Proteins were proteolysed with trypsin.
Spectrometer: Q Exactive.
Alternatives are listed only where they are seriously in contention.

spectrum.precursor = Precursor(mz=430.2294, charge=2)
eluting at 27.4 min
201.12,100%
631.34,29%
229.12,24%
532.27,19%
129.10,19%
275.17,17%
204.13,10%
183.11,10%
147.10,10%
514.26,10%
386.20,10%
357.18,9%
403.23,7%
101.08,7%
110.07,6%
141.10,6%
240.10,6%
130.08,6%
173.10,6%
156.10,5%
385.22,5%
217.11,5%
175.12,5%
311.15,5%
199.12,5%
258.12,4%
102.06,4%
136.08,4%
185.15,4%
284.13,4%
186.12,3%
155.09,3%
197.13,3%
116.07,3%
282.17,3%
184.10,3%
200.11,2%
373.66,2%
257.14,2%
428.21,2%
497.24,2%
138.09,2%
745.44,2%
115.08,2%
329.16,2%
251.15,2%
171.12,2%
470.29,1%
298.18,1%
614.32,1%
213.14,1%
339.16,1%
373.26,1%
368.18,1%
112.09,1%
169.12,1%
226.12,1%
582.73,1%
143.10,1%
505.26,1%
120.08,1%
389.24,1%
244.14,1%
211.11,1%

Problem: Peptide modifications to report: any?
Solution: None.

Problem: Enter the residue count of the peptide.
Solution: 8 amino acid residues.

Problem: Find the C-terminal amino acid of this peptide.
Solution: Lysine [K].

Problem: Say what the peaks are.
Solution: y2 +GK = 204.13, y3 +A = 275.17, y4 +Q = 403.23, y5 +E = 532.27, y6 +V = 631.34, b2 +DL = 229.12, y4-H2O = 385.22, y4-NH3 = 386.20, y5-H2O = 514.26, y6-NH3 = 614.32, a2 = 201.12, int(VEQ) = 357.18, int(VEQA) = 428.21, E immonium = 102.06

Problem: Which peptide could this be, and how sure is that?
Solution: {"DLVEQAGK": "99%"}